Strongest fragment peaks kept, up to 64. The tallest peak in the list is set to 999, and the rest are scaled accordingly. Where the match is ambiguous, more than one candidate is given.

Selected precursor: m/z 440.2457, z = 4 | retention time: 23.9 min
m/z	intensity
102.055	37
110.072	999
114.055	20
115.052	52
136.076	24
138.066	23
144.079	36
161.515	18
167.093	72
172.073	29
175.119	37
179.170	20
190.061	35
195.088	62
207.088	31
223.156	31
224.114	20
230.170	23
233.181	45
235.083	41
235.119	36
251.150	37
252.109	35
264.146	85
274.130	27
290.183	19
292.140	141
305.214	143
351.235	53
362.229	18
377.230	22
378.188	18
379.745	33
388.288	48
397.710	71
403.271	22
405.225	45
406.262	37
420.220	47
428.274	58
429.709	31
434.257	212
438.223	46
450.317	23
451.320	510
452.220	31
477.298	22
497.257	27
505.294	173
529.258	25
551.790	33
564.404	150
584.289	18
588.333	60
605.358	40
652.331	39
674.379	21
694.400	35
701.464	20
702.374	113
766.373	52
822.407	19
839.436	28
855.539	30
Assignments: {"imm H": 110.07, "y1": 451.32, "b1": 434.26, "b2": 505.29, "y2": 564.40, "whole tag": 305.21, "internal HPG": 292.14, "b4-CH4SO": 702.37, "internal GH-CO": 167.09, "internal GH": 195.09, "b3-CH4SO": 588.33, "y5(2+)": 428.27, "y3(2+)": 351.24, "b4": 766.37, "internal PGHL": 405.23, "b3": 652.33, "imm E": 102.06, "a1": 406.26, "internal HL": 251.15, "internal HP": 235.12, "internal NH": 252.11, "y4(2+)": 379.75, "internal HL-CO": 223.16, "b5(2+)": 452.22, "y5": 855.54, "b5-CH4SO": 839.44, "b7(2+)": 529.26, "a2": 477.30, "internal NH-CO": 224.11, "y3": 701.46}
Leading candidate: [TMTpro]-EAM[Oxidation]NHPGHLK[TMTpro], 99%
PTMs: a TMTpro tag on the N-terminus, oxidation on M3 and a TMTpro tag on K10; Elemental formula: C64[13C]14H126N18[15N]4O21S; Monoisotopic mass: 1756.9540 Da; Share of listed intensity explained: 75%; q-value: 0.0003; Protein match: Dihydrofolate reductase (DHFR, P00374); Residues: 124-133; Taxon: Homo sapiens; Neutral mass: 1756.954 Da

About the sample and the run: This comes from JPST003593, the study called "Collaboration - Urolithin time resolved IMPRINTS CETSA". Sample organism: Homo sapiens. Sample conditions: strain: HEK293; material: cells; fraction: 8. Digestion enzyme: trypsin. MS instrument: Q Exactive | fragmentation: HCD.